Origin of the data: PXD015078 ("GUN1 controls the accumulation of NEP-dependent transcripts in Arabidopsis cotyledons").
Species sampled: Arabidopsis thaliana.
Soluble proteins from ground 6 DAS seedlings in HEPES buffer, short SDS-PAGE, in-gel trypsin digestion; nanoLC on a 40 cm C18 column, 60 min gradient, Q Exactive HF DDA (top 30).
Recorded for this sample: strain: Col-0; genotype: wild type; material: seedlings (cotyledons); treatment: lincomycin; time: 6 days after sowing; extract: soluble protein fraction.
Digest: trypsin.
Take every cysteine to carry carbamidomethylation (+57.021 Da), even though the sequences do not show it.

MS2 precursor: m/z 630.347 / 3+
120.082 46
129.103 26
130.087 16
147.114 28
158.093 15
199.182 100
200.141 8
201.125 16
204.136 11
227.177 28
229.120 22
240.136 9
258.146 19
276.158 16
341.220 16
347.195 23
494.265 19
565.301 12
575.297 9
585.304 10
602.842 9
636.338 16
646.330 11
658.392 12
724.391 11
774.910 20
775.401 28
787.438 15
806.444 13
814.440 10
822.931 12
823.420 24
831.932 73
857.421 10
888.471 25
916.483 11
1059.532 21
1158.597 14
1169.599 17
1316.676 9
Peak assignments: 147.114 = y1 +K, 276.158 = y2 +E, 347.195 = y3 +A, 494.265 = y4 +F, 565.301 = y5 +A, 636.338 = y6 +A, 806.444 = y8 +GL, 602.842 = y11++ +RLE, 724.391 = y13++ +QD, 774.910 = y14++ +T, 831.932 = y15++ +N, 888.471 = y16++ +L, 227.177 = b2 +LL, 341.220 = b3 +N, 129.103 = y1-H2O, 130.087 = y1-NH3, 258.146 = y2-H2O, 822.931 = y15-H2O++, 823.420 = y15-NH3++, 199.182 = a2, 120.082 = Imm-F
Matches:
#1 LLNTQDRLEGLAAFAEK (0.99)
PTMs: none
Chemical formula: C83H137N23O27
Theoretical neutral mass: 1888.0054 Da
Matched intensity: 68%
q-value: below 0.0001
Neutral mass: 1888.019 Da
Order not shown by the fragments: Q5-D6, R7-E9, G10-L11